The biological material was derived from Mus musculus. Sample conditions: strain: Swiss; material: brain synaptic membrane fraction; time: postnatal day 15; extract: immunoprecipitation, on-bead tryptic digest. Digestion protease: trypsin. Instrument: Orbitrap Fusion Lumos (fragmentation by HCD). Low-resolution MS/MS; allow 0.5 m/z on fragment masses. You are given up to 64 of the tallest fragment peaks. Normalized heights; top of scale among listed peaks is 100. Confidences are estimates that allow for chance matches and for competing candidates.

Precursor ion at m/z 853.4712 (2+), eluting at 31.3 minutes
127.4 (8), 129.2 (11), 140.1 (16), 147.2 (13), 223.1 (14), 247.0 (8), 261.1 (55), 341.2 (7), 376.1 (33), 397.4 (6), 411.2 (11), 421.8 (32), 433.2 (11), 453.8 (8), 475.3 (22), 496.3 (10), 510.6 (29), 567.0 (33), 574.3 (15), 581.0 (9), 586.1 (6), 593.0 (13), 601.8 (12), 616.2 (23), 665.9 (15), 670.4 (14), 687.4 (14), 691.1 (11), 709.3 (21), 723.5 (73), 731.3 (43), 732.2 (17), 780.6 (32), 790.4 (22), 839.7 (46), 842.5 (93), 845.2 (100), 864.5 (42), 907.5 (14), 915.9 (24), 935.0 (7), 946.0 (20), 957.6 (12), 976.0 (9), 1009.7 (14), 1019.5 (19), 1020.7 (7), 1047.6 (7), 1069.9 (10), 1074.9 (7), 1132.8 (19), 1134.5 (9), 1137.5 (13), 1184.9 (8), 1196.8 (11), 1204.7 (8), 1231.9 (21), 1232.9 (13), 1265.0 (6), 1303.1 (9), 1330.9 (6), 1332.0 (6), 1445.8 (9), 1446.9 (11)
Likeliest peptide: GVAVDRNGHIIVVDNK [99%]
Formula: C73H124N24O23
Matched intensity: 32%
Protein: Tripartite motif-containing protein 3 (Trim3, Q9R1R2)
Organism: Mus musculus
Explained peaks: 723.5: b14^2 | 261.1: y2 | 376.1: y3 | 567.0: b11^2 | 780.6: b15^2 | 475.3: y4 | 1019.5: b10 | 140.1: b2-17 | 665.9: b13^2 | 574.3: y5 | 687.4: y6 | 670.4: y6-17 | 147.2: y1 | 129.2: a2 or y1-18 | 1445.8: b14 | 453.8: b9^2 | 1020.7: b10+i | 1330.9: b13 | 1332.0: b13+i